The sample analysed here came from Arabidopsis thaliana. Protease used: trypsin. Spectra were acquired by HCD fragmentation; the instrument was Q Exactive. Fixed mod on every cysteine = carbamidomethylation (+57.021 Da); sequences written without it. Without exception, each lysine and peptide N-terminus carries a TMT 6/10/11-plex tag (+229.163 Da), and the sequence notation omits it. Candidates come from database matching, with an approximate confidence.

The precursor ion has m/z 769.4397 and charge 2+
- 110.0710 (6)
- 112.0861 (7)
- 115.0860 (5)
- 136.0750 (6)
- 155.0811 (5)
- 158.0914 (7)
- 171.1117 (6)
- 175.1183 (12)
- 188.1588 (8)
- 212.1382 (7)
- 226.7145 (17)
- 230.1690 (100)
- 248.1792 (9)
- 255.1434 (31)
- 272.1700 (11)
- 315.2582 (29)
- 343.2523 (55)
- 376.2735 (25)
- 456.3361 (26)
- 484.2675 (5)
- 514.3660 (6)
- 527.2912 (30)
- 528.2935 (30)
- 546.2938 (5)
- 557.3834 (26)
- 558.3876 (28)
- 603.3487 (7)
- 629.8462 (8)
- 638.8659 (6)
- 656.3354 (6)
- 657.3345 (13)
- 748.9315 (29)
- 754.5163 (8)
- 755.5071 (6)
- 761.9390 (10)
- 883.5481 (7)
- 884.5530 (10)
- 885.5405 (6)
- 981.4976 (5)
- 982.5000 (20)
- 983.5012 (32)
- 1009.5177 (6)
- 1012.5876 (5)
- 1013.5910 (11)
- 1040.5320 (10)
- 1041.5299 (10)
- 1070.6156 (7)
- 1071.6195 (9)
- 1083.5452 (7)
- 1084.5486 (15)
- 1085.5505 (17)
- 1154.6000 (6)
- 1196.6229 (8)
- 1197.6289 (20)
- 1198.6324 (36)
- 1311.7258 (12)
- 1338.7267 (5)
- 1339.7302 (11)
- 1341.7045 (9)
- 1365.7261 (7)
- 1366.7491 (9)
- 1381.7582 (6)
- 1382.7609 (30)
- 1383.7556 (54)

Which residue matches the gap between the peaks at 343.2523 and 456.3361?
For a gap of 113.0838, the match is leucine or isoleucine (L/I), with residue mass 113.0841.

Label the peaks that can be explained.
y1 +R 175.1183, y2 +P 272.1700, y5 +GPT 527.2912, y6 +E 656.3354, y9 +PVE 981.4976, b1 +L 343.2523, b2 +L 456.3361, b3 +T 557.3834, y1-NH3 158.0914, y2-NH3 255.1434, a1 315.2582, imm(R-NH3) 112.0861, cleaved tag 230.1690

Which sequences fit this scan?
* LLTPVEEGPTPR (99%)

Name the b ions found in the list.
b1, b2 and b3.

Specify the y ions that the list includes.
y1, y2, y5, y6 and y9.